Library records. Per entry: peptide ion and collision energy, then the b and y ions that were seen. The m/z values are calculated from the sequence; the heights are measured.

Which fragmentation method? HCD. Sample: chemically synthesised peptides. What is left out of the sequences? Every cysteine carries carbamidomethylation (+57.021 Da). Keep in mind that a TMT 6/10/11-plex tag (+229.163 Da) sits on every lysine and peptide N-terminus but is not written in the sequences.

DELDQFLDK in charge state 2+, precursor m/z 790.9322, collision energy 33
345.197   0.26 <b1>
376.276   1.00 <y1>
474.240   0.24 <b2>
491.303   0.17 <y2>
587.324   0.13 <b3>
604.387   0.14 <y3>
702.351   0.55 <b4>
751.455   0.11 <y4>
830.409   0.12 <b5>
879.514   0.20 <y5>
977.478   0.08 <b6>
994.541   0.07 <y6>
1090.562   0.05 <b7>
1107.625   0.06 <y7>
1205.589   0.19 <b8>
1236.667   0.04 <y8>

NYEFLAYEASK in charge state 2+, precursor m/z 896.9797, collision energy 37
344.213   0.75 <b1>
376.276   0.40 <y1>
463.308   0.42 <y2>
507.276   0.34 <b2>
534.345   0.47 <y3>
636.319   0.85 <b3>
663.387   0.27 <y4>
783.387   0.62 <b4>
826.451   0.32 <y5>
896.472   0.48 <b5>
897.488   1.00 <y6>
967.509   0.36 <b6>
1010.572   0.12 <y7>
1130.572   0.10 <b7>
1157.640   0.11 <y8>
1259.615   0.10 <b8>
1286.683   0.05 <y9>
1330.652   0.04 <b9>
1417.684   0.02 <b10>
1449.746   0.03 <y10>

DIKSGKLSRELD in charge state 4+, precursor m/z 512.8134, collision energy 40
134.045   0.15 <y1>
247.129   0.14 <y2>
345.197   0.77 <b1>
408.273   0.19 <b3++>
439.622   0.58 <b6+++>
451.789   0.39 <b4++>
458.281   0.17 <b2>
477.316   0.62 <b7+++>
480.300   0.08 <b5++>
506.327   0.57 <b8+++>
530.991   0.20 <y10+++>
558.361   0.07 <b9+++>
568.685   1.00 <y11+++>
573.838   0.11 <y8++>
601.375   0.15 <b10+++>
617.354   0.24 <y9++>
619.305   0.12 <y5>
732.389   0.07 <y6>

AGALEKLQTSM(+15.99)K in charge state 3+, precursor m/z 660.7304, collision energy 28
301.207   0.40 <b1>
376.276   0.20 <y1>
514.829   0.60 <b6++>
571.371   0.40 <b7++>
635.400   0.80 <b8++>
655.399   1.00 <y7++>
671.393   0.40 <b5>
685.924   0.20 <b9++>

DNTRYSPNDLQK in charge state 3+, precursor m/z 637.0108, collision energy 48
345.197   0.85 <b1>
358.698   0.35 <b4++>
376.276   1.00 <y1>
459.240   0.48 <b2>
483.746   0.06 <b6++>
504.334   0.46 <y2>
560.288   0.33 <b3>
589.294   0.10 <b8++>
617.418   0.28 <y3>
646.807   0.46 <b9++>
675.372   0.04 <y9++>
703.349   0.02 <b10++>
716.389   0.03 <b4>
732.445   0.07 <y4>
782.918   0.01 <y11++>
846.488   0.06 <y5>
879.452   0.02 <b5>
943.541   0.08 <y6>
966.484   0.01 <b6>
1030.573   0.02 <y7>
1177.580   0.01 <b8>
1292.607   0.04 <b9>

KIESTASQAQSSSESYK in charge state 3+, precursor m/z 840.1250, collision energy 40
294.218   0.10 <b1++>
350.760   0.08 <b2++>
376.276   0.84 <y1>
415.281   0.46 <b3++>
458.797   0.32 <b4++>
509.321   0.79 <b5++>
539.339   0.54 <y2>
544.839   0.84 <b6++>
587.428   0.38 <b1>
588.355   0.83 <b7++>
626.371   0.91 <y3>
652.385   1.00 <b8++>
687.903   0.50 <b9++>
700.512   0.15 <b2>
751.933   0.21 <b10++>
755.414   0.34 <y4>
795.449   0.04 <b11++>
829.555   0.25 <b3>
838.965   0.01 <b12++>
842.446   0.50 <y5>
916.587   0.17 <b4>
929.478   0.55 <y6>
1016.510   0.70 <y7>
1017.634   0.14 <b5>
1088.672   0.26 <b6>
1144.568   0.22 <y8>
1175.704   0.29 <b7>
1215.605   0.19 <y9>
1303.762   0.19 <b8>
1343.664   0.02 <y10>
1374.799   0.09 <b9>
1430.696   0.03 <y11>
1501.733   0.02 <y12>
1502.858   0.02 <b10>

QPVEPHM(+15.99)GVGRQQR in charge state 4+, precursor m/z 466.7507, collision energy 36
175.119   0.10 <y1>
303.178   0.02 <y2>
358.229   1.00 <b1>
362.186   0.08 <y9+++>
372.217   0.01 <y6++>
394.537   0.11 <y10+++>
400.728   0.20 <y7++>
431.236   0.04 <y3>
455.282   0.06 <b2>
459.256   0.03 <b6++>
474.246   0.12 <y8++>
542.775   0.10 <y9++>
554.350   0.29 <b3>
591.301   0.14 <y10++>
655.823   0.04 <y11++>
683.393   0.43 <b4>
753.883   0.01 <y13++>
780.445   0.03 <b5>
800.449   0.02 <y7>

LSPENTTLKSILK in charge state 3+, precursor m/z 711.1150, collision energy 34
343.254   0.87 <b1>
376.276   0.61 <y1>
430.286   0.82 <b2>
489.360   0.51 <y2>
523.871   0.32 <y5++>
580.413   0.27 <y6++>
602.444   0.19 <y3>
630.936   0.18 <y7++>
656.382   0.20 <b4>
681.460   0.17 <y8++>
689.476   0.57 <y4>
721.935   0.71 <b9++>
738.482   0.30 <y9++>
765.451   0.28 <b10++>
770.425   0.11 <b5>
803.003   0.05 <y10++>
821.993   0.32 <b11++>
851.529   1.00 <y11++>
871.472   0.04 <b6>
878.535   0.28 <b12++>
895.045   0.88 <y12++>
1046.734   0.11 <y5>
1085.604   0.03 <b8>

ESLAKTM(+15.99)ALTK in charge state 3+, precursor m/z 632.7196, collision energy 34
359.213   1.00 <b1>
376.276   1.00 <y1>
446.245   0.43 <b2>
477.323   0.93 <y2>
494.316   1.00 <b5++>
544.839   0.86 <b6++>
559.329   0.50 <b3>
590.407   0.64 <y3>
618.357   0.93 <b7++>
630.366   0.64 <b4>
633.896   0.21 <y7++>
653.876   0.43 <b8++>
661.445   0.86 <y4>
669.415   0.29 <y8++>
710.418   0.43 <b9++>
725.957   0.14 <y9++>
760.942   0.21 <b10++>
769.473   0.43 <y10++>
808.480   0.14 <y5>
909.528   0.14 <y6>

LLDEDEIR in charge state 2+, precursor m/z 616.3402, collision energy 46
175.119   1.00 <y1>
288.203   0.87 <y2>
343.254   0.45 <b1>
417.246   0.40 <y3>
456.338   0.19 <b2>
532.273   0.11 <y4>
571.365   0.51 <b3>
661.315   0.24 <y5>
700.408   0.14 <b4>
776.342   0.04 <y6>
815.435   0.43 <b5>
889.426   0.05 <y7>
944.477   0.05 <b6>

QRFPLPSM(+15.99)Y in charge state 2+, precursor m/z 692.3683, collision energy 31
182.081   0.10 <y1>
329.117   0.22 <y2>
358.229   0.09 <b1>
379.729   0.08 <b4++>
416.149   0.08 <y3>
436.271   0.52 <b5++>
484.798   0.32 <b6++>
513.201   0.59 <y4>
528.314   0.53 <b7++>
601.831   0.49 <b8++>
661.398   0.23 <b3>
723.338   0.05 <y6>
758.451   0.05 <b4>
871.535   1.00 <b5>
1026.508   0.06 <y8>
1055.620   0.19 <b7>